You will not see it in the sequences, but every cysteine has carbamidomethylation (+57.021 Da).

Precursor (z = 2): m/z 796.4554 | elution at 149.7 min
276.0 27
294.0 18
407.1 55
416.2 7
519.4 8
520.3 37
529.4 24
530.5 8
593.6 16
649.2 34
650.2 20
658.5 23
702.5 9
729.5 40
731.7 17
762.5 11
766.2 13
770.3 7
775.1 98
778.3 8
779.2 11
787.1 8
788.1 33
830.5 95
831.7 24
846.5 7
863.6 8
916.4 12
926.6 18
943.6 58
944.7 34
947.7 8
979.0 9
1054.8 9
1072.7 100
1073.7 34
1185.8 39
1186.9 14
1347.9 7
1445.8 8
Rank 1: (carb)-SYLIEITAEILRK (0.90)
Calculated monoisotopic mass: 1590.8981 Da
Error: -1.2 ppm
Intensity explained: 72%
Protein: 6-phosphogluconate dehydrogenase, NAD(+)-dependent, decarboxylating (gntZ, P12013)
Position in protein: 227-239
Taxon: Bacillus subtilis
Fragment assignments:
  416.2 y3
  529.4 y4
  658.5 y5
  729.5 y6
  830.5 y7
  943.6 y8
  1072.7 y9
  1185.8 y10
  593.6 y10^2+
  731.7 y12^2+
  294.0 b2
  407.1 b3
  520.3 b4
  762.5 b6
  863.6 b7
  1445.8 b12
  926.6 y8-NH3
  276.0 b2-H2O
  846.5 b7-NH3
  916.4 b8-H2O
  530.5 y4 isotope
  831.7 y7 isotope
  944.7 y8 isotope
  1073.7 y9 isotope
  1186.9 y10 isotope

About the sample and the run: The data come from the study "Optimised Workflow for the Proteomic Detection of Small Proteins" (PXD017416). The origin of the sample is Bacillus subtilis subsp. subtilis str. 168. Recorded for this sample: strain: 168 trp+; material: cells; extract: Lys-C digest; method: LTQ Orbitrap Elite, CID. Fragmentation type: CID. Fragments were measured at unit resolution, so match them within 0.5 m/z.